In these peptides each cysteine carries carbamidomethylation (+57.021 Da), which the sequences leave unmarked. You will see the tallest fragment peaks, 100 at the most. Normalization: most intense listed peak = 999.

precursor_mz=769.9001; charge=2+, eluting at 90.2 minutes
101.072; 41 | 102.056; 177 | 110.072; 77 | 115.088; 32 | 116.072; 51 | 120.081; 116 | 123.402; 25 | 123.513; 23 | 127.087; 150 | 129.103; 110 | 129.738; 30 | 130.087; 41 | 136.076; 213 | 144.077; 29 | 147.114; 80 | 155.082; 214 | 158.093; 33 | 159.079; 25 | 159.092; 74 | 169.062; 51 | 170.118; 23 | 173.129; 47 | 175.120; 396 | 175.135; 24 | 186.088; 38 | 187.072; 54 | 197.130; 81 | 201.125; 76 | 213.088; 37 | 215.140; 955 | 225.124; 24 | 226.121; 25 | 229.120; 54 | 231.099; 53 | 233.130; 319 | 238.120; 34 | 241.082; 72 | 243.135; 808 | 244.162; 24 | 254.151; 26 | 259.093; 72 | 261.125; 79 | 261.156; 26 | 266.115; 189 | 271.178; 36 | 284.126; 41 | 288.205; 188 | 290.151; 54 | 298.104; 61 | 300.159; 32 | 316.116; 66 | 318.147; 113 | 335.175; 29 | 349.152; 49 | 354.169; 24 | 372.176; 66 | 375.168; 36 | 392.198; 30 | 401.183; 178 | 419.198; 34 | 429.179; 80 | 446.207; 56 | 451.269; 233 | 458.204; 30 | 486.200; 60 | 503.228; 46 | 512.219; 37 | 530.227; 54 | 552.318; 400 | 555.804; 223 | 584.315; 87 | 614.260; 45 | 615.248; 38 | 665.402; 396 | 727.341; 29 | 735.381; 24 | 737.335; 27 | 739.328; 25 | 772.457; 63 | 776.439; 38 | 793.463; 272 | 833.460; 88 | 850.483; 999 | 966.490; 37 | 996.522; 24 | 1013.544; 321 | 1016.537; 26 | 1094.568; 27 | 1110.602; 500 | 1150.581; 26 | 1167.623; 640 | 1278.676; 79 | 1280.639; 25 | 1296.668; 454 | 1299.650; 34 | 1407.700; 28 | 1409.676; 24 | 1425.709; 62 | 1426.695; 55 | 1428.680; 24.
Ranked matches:
- LEEGPYGQLTYIR (very high)
Modifications: none
Molecular formula: C70H107N17O22
Explained intensity: 79%
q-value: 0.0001
Species: Candida albicans
Measured neutral mass: 1537.786 Da
Stretches of unproven order: none
Fragment matches: 101.07 immonium Q; 102.06 immonium E; 127.09 internal GP-CO; 136.08 immonium Y; 155.08 internal GP; 158.09 y1-NH3; 159.08 internal EG-CO; 169.06 internal EG-H2O; 175.12 y1; 186.09 internal GQ; 187.07 internal EG; 215.14 a2; 225.12 b2-H2O; 231.10 internal EE-CO; 233.13 internal PY-CO; 241.08 internal EE-H2O; 243.14 b2; 259.09 internal EE; 261.13 internal PY; 266.12 internal EGP-H2O; 271.18 y2-NH3; 284.13 internal EGP; 288.21 y2; 298.10 internal EEG-H2O; 316.12 internal EEG; 318.15 internal GPY; 349.15 internal YGQ; 354.17 b3-H2O; 372.18 b3; 375.17 internal GPYG; 446.21 internal PYGQ; 451.27 y3; 552.32 y4; 555.80 y9++; 584.32 y10++; 665.40 y5; 776.44 y6-NH3; 793.46 y6; 833.46 y7-NH3; 850.48 y7; 996.52 y8-NH3; 1013.54 y8; 1110.60 y9; 1167.62 y10; 1296.67 y11; 1407.70 y12-H2O; 1425.71 y12

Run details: In terms of species, the sample is from Candida albicans. Sample conditions: material: isolated mitochondria; extract: FASP trypsin digest. Peptides were generated by digestion with trypsin. Mass spectrometer LTQ Orbitrap Elite, fragmentation HCD.